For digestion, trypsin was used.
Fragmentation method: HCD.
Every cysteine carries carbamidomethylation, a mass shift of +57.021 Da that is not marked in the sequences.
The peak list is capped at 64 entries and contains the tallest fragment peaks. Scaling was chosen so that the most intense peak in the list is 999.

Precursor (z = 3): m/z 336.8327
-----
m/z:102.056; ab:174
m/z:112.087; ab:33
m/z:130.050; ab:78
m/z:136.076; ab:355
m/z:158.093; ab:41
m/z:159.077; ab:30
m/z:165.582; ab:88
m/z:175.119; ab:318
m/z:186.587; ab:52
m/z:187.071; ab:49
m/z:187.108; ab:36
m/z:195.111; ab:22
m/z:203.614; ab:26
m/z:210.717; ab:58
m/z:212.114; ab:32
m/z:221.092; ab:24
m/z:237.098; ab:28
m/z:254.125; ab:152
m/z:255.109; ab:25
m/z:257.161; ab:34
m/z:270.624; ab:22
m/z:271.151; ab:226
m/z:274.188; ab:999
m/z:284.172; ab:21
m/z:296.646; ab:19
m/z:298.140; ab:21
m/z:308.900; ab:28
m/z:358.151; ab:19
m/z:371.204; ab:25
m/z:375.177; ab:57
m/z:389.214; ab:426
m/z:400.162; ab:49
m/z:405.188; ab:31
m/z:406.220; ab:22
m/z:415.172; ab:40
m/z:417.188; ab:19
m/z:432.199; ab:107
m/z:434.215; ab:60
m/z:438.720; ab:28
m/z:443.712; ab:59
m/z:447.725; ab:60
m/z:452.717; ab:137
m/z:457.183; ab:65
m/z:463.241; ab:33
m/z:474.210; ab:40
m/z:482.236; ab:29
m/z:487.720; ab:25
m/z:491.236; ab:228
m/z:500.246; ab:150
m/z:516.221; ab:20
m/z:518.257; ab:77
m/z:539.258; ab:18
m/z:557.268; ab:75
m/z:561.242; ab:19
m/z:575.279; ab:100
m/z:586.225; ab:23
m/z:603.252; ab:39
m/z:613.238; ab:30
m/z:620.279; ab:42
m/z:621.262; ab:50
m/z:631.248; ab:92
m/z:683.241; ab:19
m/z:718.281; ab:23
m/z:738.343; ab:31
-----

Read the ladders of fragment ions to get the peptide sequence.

Converting the precursor at m/z 336.8327 (3+) to neutral mass gives 1007.476 Da.

y ladder (C-terminus first), start = water + proton (19.018):
y1 175.119: +156.101 = R
y2 274.188: +99.069 = V
y3 389.214: +115.026 = D
y4 518.257: +129.043 = E
y5 575.279: +57.022 = G
y6 738.343: +163.064 = Y
The gap from the last y ion to the whole peptide (MH+) is 270.14, which corresponds to a gap that fits N + R (order open)

b series, N-terminal residue first, counted from a proton (1.007):
b2 271.151: +270.144 = a gap that fits N + R (order open)
b3 434.215: +163.064 = Y
b4 491.236: +57.021 = G
b5 620.279: +129.043 = E
How far from the last b ion to MH+ minus water? 370.19 = unidentified residues

Together the steps give {270.144}YGEDVR, with each open stretch written as its mass.

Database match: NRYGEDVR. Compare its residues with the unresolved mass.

270.144: NR, 270.144 by calculation
The whole peptide comes to 1007.478 Da, against 1007.476 measured.

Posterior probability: 99%
Annotation: 102.06 imm(E); 112.09 imm(R-NH3); 136.08 imm(Y); 158.09 y1-NH3; 159.08 internal GE-CO; 175.12 y1; 187.07 internal GE; 195.11 y3^2; 221.09 internal YG; 254.13 b2-NH3; 257.16 y2-NH3; 271.15 b2; 274.19 y2; 371.20 y3-H2O; 389.21 y3; 406.22 a3; 417.19 b3-NH3; 434.22 b3; 438.72 y7-H2O^2; 447.73 y7^2; 463.24 a4; 474.21 b4-NH3; 491.24 b4; 500.25 y4-H2O; 518.26 y4; 557.27 y5-H2O; 575.28 y5; 603.25 b5-NH3; 620.28 b5; 718.28 b6-NH3; 738.34 y6